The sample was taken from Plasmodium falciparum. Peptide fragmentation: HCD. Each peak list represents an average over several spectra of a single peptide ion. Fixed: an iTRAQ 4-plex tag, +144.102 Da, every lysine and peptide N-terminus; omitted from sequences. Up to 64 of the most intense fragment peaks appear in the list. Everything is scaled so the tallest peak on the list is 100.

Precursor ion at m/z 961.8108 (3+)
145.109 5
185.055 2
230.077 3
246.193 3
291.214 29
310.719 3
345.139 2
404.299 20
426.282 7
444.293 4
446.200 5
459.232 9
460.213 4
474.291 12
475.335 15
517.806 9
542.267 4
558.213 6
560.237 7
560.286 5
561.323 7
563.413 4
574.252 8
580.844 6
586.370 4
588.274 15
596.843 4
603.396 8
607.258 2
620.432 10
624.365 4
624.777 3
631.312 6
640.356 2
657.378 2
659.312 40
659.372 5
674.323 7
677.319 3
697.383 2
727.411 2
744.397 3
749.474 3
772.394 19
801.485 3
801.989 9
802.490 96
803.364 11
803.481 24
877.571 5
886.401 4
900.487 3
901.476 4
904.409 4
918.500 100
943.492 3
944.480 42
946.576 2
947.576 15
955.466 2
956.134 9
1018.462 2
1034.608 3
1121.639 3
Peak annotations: 145.109 [cleaved tag]; 291.214 [y1]; 310.719 [y3++]; 345.139 [int(NET)]; 459.232 [b3]; 474.291 [y6++]; 517.806 [y7++]; 542.267 [b4-H2O]; 561.323 [y8++]; 563.413 [y2]; 596.843 [y9++]; 620.432 [y3]; 640.356 [y10++]; 674.323 [b5]; 697.383 [y11++]; 749.474 [y4]; 803.364 [b6]; 886.401 [b7-H2O]; 904.409 [b7]; 947.576 [y6]; 956.134 [precursor-NH3+++]; 1018.462 [b8]; 1034.608 [y7]; 1121.639 [y8]
Peptide call: ANETNETNETIENSASSPTEGKK (confidence 99%)
Elemental formula: C109[13C]9H195N32[15N]3O48 | Calculated mass: 2882.4107 Da | Matched intensity: 24% | Bonds covered: 15 of 22 | Order not shown by the fragments: A1-E3, T4-N5, E9-E12, P18-T19